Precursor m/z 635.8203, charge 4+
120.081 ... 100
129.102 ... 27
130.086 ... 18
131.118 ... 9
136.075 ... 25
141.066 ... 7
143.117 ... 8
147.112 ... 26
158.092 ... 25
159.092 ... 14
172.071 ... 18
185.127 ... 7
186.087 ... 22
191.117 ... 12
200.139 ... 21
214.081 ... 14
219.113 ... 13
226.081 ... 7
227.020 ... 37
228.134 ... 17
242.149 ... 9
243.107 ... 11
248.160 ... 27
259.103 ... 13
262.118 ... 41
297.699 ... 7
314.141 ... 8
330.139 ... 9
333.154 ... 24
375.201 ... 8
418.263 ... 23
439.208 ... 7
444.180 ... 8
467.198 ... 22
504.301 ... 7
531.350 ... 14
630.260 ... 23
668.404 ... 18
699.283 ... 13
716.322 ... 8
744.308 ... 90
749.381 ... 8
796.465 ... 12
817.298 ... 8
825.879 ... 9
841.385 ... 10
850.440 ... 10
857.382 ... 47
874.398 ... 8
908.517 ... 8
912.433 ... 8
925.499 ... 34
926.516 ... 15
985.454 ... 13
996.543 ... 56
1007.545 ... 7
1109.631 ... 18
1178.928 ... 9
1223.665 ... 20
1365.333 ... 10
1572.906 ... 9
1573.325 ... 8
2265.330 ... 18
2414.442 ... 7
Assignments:
  147.112 y1 +K
  248.160 y2 +T
  418.263 y4 +GL
  531.350 y5 +L
  668.404 y6 +H
  796.465 y7 +Q
  925.499 y8 +E
  996.543 y9 +A
  1109.631 y10 +L
  1223.665 y11 +N
  259.103 b2 +(cam)-SN
  330.139 b3 +A
  467.198 b4 +H
  630.260 b5 +Y
  744.308 b6 +N
  857.382 b7 +L
  985.454 b8 +Q
  716.322 b12++
  129.102 y1-H2O
  130.086 y1-NH3
  158.092 internal NA-CO
  185.127 internal LA
  186.087 internal NA
  191.117 internal AF-CO
  200.139 internal NL-CO
  219.113 internal AF
  228.134 internal NL
  242.149 internal LQ
  243.107 internal QN
  262.118 internal FN
  333.154 internal NAF
  375.201 internal FNL
  120.081 Imm-F
  136.075 Imm-Y
Top candidate: (cam)-SNAHYNLQNAFNLAEQHLGLTK - fair, 75%

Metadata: Origin (species): Homo sapiens. The protein sample was treated with trypsin for digestion. Instrument: Orbitrap Exploris 480; fragmentation: HCD.